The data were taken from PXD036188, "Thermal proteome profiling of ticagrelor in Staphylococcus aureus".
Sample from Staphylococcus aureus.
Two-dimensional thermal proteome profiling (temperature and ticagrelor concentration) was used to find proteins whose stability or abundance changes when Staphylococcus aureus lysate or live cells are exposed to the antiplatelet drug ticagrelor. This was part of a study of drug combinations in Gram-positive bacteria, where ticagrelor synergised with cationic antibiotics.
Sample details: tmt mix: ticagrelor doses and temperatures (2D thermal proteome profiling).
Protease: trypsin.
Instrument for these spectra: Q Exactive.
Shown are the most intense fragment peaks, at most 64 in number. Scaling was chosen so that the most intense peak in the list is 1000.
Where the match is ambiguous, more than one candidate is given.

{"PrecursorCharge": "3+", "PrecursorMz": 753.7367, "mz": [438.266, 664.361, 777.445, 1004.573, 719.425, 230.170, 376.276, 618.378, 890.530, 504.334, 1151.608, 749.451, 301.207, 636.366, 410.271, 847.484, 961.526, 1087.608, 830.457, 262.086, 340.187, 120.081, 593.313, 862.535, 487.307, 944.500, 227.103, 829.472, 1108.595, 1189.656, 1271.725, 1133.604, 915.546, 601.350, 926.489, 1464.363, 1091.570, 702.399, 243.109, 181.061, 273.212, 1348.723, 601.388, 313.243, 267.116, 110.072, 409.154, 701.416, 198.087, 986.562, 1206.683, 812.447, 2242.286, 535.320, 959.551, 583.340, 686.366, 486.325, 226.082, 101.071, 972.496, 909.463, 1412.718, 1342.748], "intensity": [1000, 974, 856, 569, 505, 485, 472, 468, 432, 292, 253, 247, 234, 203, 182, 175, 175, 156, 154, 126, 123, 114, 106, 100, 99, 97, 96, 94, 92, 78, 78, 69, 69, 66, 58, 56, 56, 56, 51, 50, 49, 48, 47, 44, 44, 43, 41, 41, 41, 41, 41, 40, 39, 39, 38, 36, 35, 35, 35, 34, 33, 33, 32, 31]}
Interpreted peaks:
376.276 y1 +K[+229.1629]
504.334 y2 +Q
618.378 y3 +N
719.425 y4 +T
847.484 y5 +Q
961.526 y6 +N
1108.595 y7 +F
301.207 b1 +[+229.1629]-A
438.266 b2 +H
535.320 b3 +P
664.361 b4 +E
777.445 b5 +L
890.530 b6 +L
1004.573 b7 +N
1151.608 b8 +M[+15.9949]
1412.718 b10 +FN
486.325 y2-H2O
487.307 y2-NH3
601.350 y3-NH3
701.416 y4-H2O
702.399 y4-NH3
829.472 y5-H2O
830.457 y5-NH3
944.500 y6-NH3
1091.570 y7-NH3
986.562 b7-H2O
1087.608 b8-CH4SO
1133.604 b8-H2O
1348.723 b10-CH4SO
273.212 a1
410.271 a2
636.366 a4
749.451 a5
862.535 a6
227.103 internal-PE
243.109 internal-NQ
262.086 internal-NM[+15.9949]
340.187 internal-PEL
409.154 internal-NM[+15.9949]F
101.071 immonium Q
110.072 immonium H
120.081 immonium F
230.170 whole tag
Top candidate: [+229.1629]-AHPELLNM[+15.9949]FNQTNQK[+229.1629]
Confidence: confident, 99%
Modified residues: a TMT 6/10/11-plex tag on the N-terminus, oxidation on M8 and a TMT 6/10/11-plex tag on K15
Molecular formula: C93[13C]8H161N25[15N]2O29S
Precursor mass error: -0.0 ppm
Explained intensity: 90%
Precursor neutral mass: 2258.188 Da